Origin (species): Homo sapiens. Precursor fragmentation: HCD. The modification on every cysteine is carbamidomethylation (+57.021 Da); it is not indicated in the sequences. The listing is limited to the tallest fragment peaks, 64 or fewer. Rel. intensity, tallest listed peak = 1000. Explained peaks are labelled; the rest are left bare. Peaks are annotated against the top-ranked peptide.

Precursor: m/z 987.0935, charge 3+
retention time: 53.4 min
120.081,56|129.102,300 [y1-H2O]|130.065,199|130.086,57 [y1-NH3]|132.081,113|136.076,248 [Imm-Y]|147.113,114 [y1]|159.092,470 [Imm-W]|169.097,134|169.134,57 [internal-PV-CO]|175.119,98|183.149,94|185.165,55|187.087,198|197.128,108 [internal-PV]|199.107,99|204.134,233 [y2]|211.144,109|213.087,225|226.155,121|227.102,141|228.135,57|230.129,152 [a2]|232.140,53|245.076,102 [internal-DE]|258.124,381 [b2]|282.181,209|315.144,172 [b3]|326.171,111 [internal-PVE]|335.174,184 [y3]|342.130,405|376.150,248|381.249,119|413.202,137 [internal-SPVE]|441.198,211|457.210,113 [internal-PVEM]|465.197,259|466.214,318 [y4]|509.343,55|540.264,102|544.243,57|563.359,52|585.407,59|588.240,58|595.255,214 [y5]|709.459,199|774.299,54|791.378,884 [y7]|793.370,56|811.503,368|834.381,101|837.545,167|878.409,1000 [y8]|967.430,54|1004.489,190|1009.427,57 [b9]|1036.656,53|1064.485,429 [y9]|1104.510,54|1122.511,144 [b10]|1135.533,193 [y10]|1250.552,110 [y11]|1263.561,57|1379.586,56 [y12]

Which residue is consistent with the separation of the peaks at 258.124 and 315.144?
The peaks are 57.020 apart, matching glycine (G) with residue mass 57.021.

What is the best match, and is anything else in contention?
AWGMGTNYQLGTGQDEDAWSPVEMMGK 0.99

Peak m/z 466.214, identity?
The m/z 466.214 peak is y4, meaning the last 4 residues (MMGK), charge 1+.

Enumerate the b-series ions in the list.
b2, b3, b9 and b10.

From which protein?
Regulator of chromosome condensation (RCC1, P18754), residues 368 to 394.

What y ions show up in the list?
y1, y2, y3, y4, y5, y7, y8, y9, y10, y11 and y12.